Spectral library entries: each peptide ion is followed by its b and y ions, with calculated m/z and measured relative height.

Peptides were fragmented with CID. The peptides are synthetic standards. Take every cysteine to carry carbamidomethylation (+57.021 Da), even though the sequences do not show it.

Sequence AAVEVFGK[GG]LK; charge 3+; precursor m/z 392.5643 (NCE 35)
143.0815: 80 [b2]
147.1128: 10 [y1]
242.1499: 30 [b3]
260.1969: 30 [y2]
280.1818: 40 [y4 2+]
353.7159: 110 [y5 2+]
371.1925: 30 [b4]
403.2502: 40 [y6 2+]
458.7480: 120 [b8 2+]
467.7715: 70 [y7 2+]
470.2609: 90 [b5]
502.3347: 20 [y3]
517.3057: 1000 [y8 2+]
552.8242: 90 [y9 2+]
559.3562: 140 [y4]
617.3293: 10 [b6]
706.4246: 50 [y5]
805.4930: 40 [y6]

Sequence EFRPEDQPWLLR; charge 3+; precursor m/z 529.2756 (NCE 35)
175.1190: 30 [y1]
288.2030: 90 [y2]
342.7132: 1000 [y5 2+]
387.6745: 80 [b6 2+]
401.2871: 170 [y3]
406.7425: 40 [y6 2+]
451.7038: 150 [b7 2+]
464.2560: 30 [y7 2+]
500.2302: 30 [b8 2+]
577.3036: 20 [y9 2+]
587.3664: 160 [y4]
593.2698: 20 [b9 2+]
649.8118: 20 [b10 2+]
655.3542: 30 [y10 2+]
684.4191: 890 [y5]
706.3539: 10 [b11 2+]
774.3417: 40 [b6]
812.4777: 10 [y6]
902.4003: 60 [b7]

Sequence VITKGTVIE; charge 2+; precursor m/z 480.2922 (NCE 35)
148.0604: 160 [y1]
213.1598: 290 [b2]
261.1445: 180 [y2]
314.2074: 30 [b3]
360.2129: 20 [y3]
406.7657: 110 [b8 2+]
430.7580: 30 [y8 2+]
442.3024: 30 [b4]
499.3239: 10 [b5]
518.2820: 40 [y5]
600.3715: 60 [b6]
646.3770: 40 [y6]
699.4399: 330 [b7]
747.4247: 1000 [y7]
812.5240: 590 [b8]
860.5088: 20 [y8]

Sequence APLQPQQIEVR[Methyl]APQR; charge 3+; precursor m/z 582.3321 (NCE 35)
282.1812: 20 [b3]
370.7299: 80 [y6 2+]
410.2398: 80 [b4]
491.7932: 10 [y8 2+]
555.8226: 20 [y9 2+]
619.8518: 10 [y10 2+]
668.3782: 1000 [y11 2+]
732.4075: 190 [y12 2+]
788.9495: 110 [y13 2+]
837.4759: 10 [y14 2+]
1005.5364: 10 [b9]

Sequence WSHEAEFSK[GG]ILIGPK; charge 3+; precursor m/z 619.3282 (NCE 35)
244.1656: 88 [y2]
270.6137: 29 [b4 2+]
274.1186: 191 [b2]
301.1870: 573 [y3]
306.1323: 15 [b5 2+]
320.7232: 15 [y6 2+]
370.6536: 235 [b6 2+]
411.1775: 44 [b3]
414.2711: 412 [y4]
441.7922: 338 [y7 2+]
444.1878: 44 [b7 2+]
485.3082: 897 [y8 2+]
487.7038: 59 [b8 2+]
527.3552: 676 [y5]
540.2201: 176 [b4]
558.8424: 603 [y9 2+]
608.7727: 191 [b9 2+]
611.2573: 103 [b5]
640.4392: 1000 [y6]
658.8823: 88 [y11 2+]
665.3148: 235 [b10 2+]
721.8568: 235 [b11 2+]
723.4036: 309 [y12 2+]
740.2998: 353 [b6]
778.3988: 441 [b12 2+]
791.9330: 515 [y13 2+]
806.9095: 88 [b13 2+]
835.4490: 441 [y14 2+]
855.4359: 118 [b14 2+]
882.5771: 147 [y7]
887.3682: 265 [b7]
969.6091: 88 [y8]
974.4003: 132 [b8]
1116.6776: 15 [y9]
1316.7572: 15 [y11]

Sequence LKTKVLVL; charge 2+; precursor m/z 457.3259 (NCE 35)
132.1019: 30 [y1]
231.1703: 100 [y2]
242.1863: 340 [b2]
286.2125: 20 [y5 2+]
342.2444: 30 [b6 2+]
343.2340: 40 [b3]
344.2544: 30 [y3]
391.7786: 1000 [b7 2+]
400.7838: 270 [y7 2+]
443.3228: 40 [y4]
471.3289: 30 [b4]
570.3973: 60 [b5]
571.4178: 90 [y5]
672.4655: 980 [y6]
683.4814: 170 [b6]
782.5499: 260 [b7]
800.5604: 30 [y7]

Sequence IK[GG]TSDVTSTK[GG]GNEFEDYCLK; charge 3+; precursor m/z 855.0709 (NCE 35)
260.1969: 30 [y2]
272.6581: 30 [b4 2+]
330.1716: 20 [b5 2+]
356.2292: 250 [b2]
379.7058: 10 [b6 2+]
414.1838: 40 [y6 2+]
420.2275: 210 [y3]
430.2296: 40 [b7 2+]
457.2769: 150 [b3]
487.7180: 70 [y7 2+]
524.2695: 10 [b9 2+]
544.3090: 60 [b4]
552.2393: 30 [y8 2+]
583.2908: 570 [y4]
609.2608: 50 [y9 2+]
637.7715: 40 [y10 2+]
645.3384: 210 [b10 2+]
659.3359: 200 [b5]
673.8492: 170 [b11 2+]
698.3178: 370 [y5]
730.8706: 210 [b12 2+]
758.4043: 650 [b6]
795.3919: 250 [b13 2+]
809.3643: 380 [y12 2+]
827.3604: 550 [y6]
859.4520: 150 [b7]
868.9261: 70 [b14 2+]
903.4042: 370 [y14 2+]
933.4474: 170 [b15 2+]
946.4840: 200 [b8]
952.9384: 350 [y15 2+]
974.4288: 780 [y7]
990.9609: 380 [b16 2+]
1010.4518: 50 [y16 2+]
1047.5317: 310 [b9]
1053.9679: 240 [y17 2+]
1072.4926: 170 [b17 2+]
1103.4714: 340 [y8]
1104.4917: 770 [y18 2+]
1152.5079: 70 [b18 2+]
1209.0499: 250 [b19 2+]
1217.5143: 280 [y9]
1225.5607: 90 [y19 2+]
1274.5358: 1000 [y10]
1289.6696: 20 [b10]
1346.6910: 20 [b11]
1516.6737: 60 [y11]
1617.7213: 40 [y12]
1704.7534: 20 [y13]